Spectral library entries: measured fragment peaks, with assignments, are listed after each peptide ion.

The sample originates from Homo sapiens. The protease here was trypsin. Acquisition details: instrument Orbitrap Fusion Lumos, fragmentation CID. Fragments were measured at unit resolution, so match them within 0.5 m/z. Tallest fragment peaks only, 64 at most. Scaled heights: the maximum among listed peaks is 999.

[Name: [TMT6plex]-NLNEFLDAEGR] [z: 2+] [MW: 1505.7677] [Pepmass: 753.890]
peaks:
> 230.27  33
> 232.21  137 [y2]
> 316.27  33 [a1]
> 344.29  122 [b1]
> 376.33  69
> 397.26  30
> 429.39  42 [a2]
> 432.32  598 [y4]
> 457.41  77 [b2]
> 505.32  34
> 530.17  34
> 547.32  45 [y5]
> 571.42  90 [b3]
> 586.51  36
> 660.42  43 [y6]
> 672.44  45 [a4]
> 683.05  60
> 688.23  30
> 699.38  34
> 700.52  271 [b4]
> 709.56  90
> 713.84  37
> 715.05  50
> 718.24  39
> 721.99  184
> 722.95  40
> 724.12  56
> 730.01  55
> 731.07  34
> 732.10  52
> 732.99  57
> 736.16  85
> 737.33  63
> 738.23  179
> 739.27  37
> 745.32  352 [precursor-H2O^2]
> 800.42  29
> 807.48  182 [y7]
> 808.54  32 [y7 isotope]
> 837.90  29
> 847.64  177 [b5]
> 878.62  83
> 922.08  77
> 936.55  64 [y8]
> 942.67  28 [b6-H2O]
> 960.65  161 [b6]
> 1033.62  30 [y9-NH3]
> 1034.59  32
> 1050.60  147 [y9]
> 1058.58  66 [b7-NH3]
> 1075.13  48
> 1075.75  999 [b7]
> 1131.50  39
> 1146.68  110 [b8]
> 1163.65  123 [y10]
> 1260.61  28
> 1275.69  304 [b9]
> 1277.71  82
> 1332.71  58 [b10]
> 1348.77  127
> 1349.71  141
> 1350.70  94
> 1351.67  96
> 1352.73  95
Conf.: firm

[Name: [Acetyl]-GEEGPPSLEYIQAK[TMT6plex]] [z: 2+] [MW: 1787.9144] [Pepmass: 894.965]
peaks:
> 376.35  199 [y1]
> 377.26  79
> 447.35  213 [y2]
> 448.34  58 [y2 isotope]
> 524.37  45
> 575.42  368 [y3]
> 576.40  174 [y3 isotope]
> 661.72  58
> 678.38  59 [b7-H2O]
> 679.39  118
> 687.76  225
> 688.42  999 [y4]
> 689.45  144 [y4 isotope]
> 696.39  44 [b7]
> 707.87  41
> 708.73  77
> 716.87  559 [y11^2]
> 745.81  41
> 781.43  162
> 786.48  64
> 791.43  206 [b8-H2O]
> 792.39  178
> 796.47  52
> 801.56  47
> 809.42  64 [b8]
> 810.46  47
> 816.54  83
> 817.54  51
> 824.75  109
> 846.01  141
> 847.51  71
> 851.55  210 [y5]
> 852.61  196
> 858.54  45
> 863.51  106
> 871.63  41
> 873.71  61
> 874.50  70
> 877.55  196
> 878.43  64
> 886.53  76
> 935.12  41
> 938.48  58 [b9]
> 939.47  44 [b9 isotope]
> 972.62  62
> 980.66  259 [y6]
> 981.61  333
> 1047.95  52
> 1083.55  62 [b10-H2O]
> 1084.45  41 [b10-H2O isotope]
> 1093.73  74 [y7]
> 1094.66  89
> 1101.53  86 [b10]
> 1102.48  104
> 1152.76  43
> 1212.30  49
> 1214.64  108 [b11]
> 1215.61  239
> 1278.79  52
> 1331.67  64
> 1343.66  56
> 1375.82  92
> 1413.70  61 [b13]
> 1414.68  263
Conf.: firm

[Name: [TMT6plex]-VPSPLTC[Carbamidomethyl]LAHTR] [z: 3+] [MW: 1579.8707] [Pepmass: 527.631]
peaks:
> 230.20  43
> 276.22  138 [y2]
> 291.79  103
> 296.76  121
> 305.65  203
> 329.34  118 [b1]
> 330.37  57
> 350.81  44
> 362.28  104 [b5^2]
> 370.43  46 [y6-H2O^2]
> 376.29  114
> 379.25  100 [y6^2]
> 389.87  53
> 403.88  183 [b6-H2O^2]
> 412.67  287
> 413.32  351 [y3]
> 420.96  86 [y7-H2O^2]
> 429.80  320 [y7^2]
> 438.36  218
> 442.24  63
> 454.30  84
> 461.73  66
> 466.39  108 [y4-H2O]
> 469.82  45
> 484.23  679 [y4]
> 485.25  56 [y4 isotope]
> 491.32  40
> 492.06  67
> 492.69  127 [b7^2]
> 495.36  366 [b3-H2O]
> 497.46  44
> 503.76  448
> 504.80  94
> 506.62  97
> 507.69  999
> 509.87  56
> 511.94  111
> 513.33  675 [b3]
> 515.82  221
> 518.87  166
> 521.72  851 [precursor-H2O^3]
> 537.26  44
> 549.40  57 [b8^2]
> 584.76  44
> 597.38  340 [y5]
> 626.94  117 [y11^2]
> 639.45  56
> 653.41  190 [b10^2]
> 679.38  54
> 694.39  42
> 704.05  89 [b11^2]
> 712.60  52
> 723.54  365 [b5]
> 724.45  56 [b5 isotope]
> 757.44  377 [y6]
> 806.62  70 [b6-H2O]
> 823.46  46
> 824.57  134 [b6]
> 858.50  357 [y7]
> 859.52  47 [y7 isotope]
> 893.53  63
> 922.56  146
> 984.61  91 [b7]
> 1168.69  47 [b9]
Conf.: firm